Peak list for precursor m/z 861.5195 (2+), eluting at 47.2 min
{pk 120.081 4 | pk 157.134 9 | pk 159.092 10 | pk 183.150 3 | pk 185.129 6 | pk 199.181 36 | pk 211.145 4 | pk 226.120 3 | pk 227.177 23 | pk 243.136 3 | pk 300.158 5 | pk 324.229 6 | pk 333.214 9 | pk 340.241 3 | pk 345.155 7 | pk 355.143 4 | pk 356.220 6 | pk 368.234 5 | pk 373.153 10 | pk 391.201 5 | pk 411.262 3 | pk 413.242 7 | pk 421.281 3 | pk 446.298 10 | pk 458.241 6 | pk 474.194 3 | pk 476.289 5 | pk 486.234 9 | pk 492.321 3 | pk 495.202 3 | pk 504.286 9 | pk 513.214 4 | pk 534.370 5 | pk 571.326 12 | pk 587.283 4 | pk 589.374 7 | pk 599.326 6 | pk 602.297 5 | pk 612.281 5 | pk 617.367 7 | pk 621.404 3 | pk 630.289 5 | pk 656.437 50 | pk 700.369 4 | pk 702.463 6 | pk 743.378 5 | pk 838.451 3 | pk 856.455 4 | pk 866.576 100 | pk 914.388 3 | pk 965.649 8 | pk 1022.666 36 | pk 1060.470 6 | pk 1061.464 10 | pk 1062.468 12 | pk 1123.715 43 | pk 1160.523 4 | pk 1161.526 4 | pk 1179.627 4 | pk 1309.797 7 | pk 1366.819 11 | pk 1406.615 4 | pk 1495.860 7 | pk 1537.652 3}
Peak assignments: 866.576 [y8+], 656.437 [y6+], 1123.715 [y11+], 199.181 [a2+], 1022.666 [y10+], 227.177 [b2+], 571.326 [a5+], 1366.819 [y13+], 446.298 [y4+], 159.092 [Imm-W], 373.153 [int(EGW)], 333.214 [y3+], 486.234 [int(IEGW)], 965.649 [y9+], 345.155 [int(GWT)], 413.242 [b4+], 1495.860 [y14+], 1309.797 [y12+], 356.220 [b3+], 324.229 [int(IPI)], 599.326 [b5+], 300.158 [int(IEG)], 534.370 [int(PIPIL)], 856.455 [b8+], 211.145 [int(PI)], 700.369 [b6+], 355.143 [int(EGW-H2O)], 621.404 [int(PIPILS)], 421.281 [int(PIPI)], 183.150 [int(PI-CO)], 411.262 [int(PILS)], 838.451 [b8-H2O+], 243.136 [int(IE)]
Sequence: LIEGWTGVPIPILSVK, near certain, 99%
Molecular formula: C83H136N18O21
Calculated mass: 1721.0127 Da
Precursor error: +6.8 ppm
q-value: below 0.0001
Protein match: Phosphate acetyltransferase (pta, Q726S7)
Stretches of unproven order: P9-I10, P11-I12, S14-K16

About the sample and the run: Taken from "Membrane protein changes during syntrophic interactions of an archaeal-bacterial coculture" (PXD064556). Species in the dataset: Nitratidesulfovibrio vulgaris str. Hildenborough and Methanococcus maripaludis S2. Sample details: material: whole cells; medium: CCMA medium, anaerobic, 37 °C; time: stationary phase. Cleaved with trypsin. Measured on Orbitrap Exploris 480 (HCD).